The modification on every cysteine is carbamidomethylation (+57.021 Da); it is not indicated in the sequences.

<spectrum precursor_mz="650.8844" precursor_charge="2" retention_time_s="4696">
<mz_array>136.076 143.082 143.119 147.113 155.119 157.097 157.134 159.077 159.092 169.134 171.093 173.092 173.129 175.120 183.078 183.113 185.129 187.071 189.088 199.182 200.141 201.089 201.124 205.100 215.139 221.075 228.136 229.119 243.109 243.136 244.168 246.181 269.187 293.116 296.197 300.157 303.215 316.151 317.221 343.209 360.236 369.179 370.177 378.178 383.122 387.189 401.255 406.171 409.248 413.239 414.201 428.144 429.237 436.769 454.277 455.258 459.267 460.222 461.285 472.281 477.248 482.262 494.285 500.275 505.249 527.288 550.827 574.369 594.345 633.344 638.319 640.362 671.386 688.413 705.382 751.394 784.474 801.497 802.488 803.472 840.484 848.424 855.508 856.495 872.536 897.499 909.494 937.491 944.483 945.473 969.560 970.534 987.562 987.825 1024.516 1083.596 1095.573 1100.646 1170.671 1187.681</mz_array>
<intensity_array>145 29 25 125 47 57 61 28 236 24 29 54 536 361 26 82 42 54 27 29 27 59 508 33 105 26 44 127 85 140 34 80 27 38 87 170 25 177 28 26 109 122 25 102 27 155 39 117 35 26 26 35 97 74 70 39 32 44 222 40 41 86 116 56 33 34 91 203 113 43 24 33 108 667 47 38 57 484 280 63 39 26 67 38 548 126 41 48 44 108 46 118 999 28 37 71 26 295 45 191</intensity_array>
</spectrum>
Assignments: 157.134 [internal AL-CO]; 159.077 [internal TG]; 173.129 [a2]; 175.120 [y1]; 183.113 [b2-H2O]; 185.129 [internal AL]; 187.071 [internal DA]; 200.141 [internal LN-CO]; 201.124 [b2]; 215.139 [internal LT]; 228.136 [internal LN]; 229.119 [internal ID]; 296.197 [b3-H2O]; 300.157 [internal IDA]; 303.215 [y2]; 316.151 [internal SID]; 343.209 [y3-NH3]; 360.236 [y3]; 387.189 [internal SIDA]; 401.255 [y7^2]; 413.239 [internal IDAL]; 414.201 [internal DALN]; 429.237 [b4]; 436.769 [y8^2]; 461.285 [y4]; 472.281 [a5]; 482.262 [b5-H2O]; 494.285 [y9^2]; 500.275 [b5]; 550.827 [y10^2]; 574.369 [y5]; 594.345 [y11^2]; 671.386 [y6-NH3]; 688.413 [y6]; 784.474 [y7-NH3]; 801.497 [y7]; 840.484 [b8]; 855.508 [y8-NH3]; 872.536 [y8]; 969.560 [y9-H2O]; 970.534 [y9-NH3]; 987.562 [y9]; 1100.646 [y10]; 1187.681 [y11]
ID: LSIDALNLTGKR - 0.99
PTMs: none
Calculated monoisotopic mass: 1299.7510 Da
Precursor error: +2.5 ppm
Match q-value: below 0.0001
Taxon: Bombyx mori
Order taken from the database: none

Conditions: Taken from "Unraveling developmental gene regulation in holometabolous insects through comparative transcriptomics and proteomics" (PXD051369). The sample material stems from Bombyx mori. Conditions of this sample: material: whole animal; time: pupa, day 3 post-pupation; stage: pupa. Peptides were generated by digestion with trypsin. Instrument used: Orbitrap Exploris 480. Fragmentation used: HCD.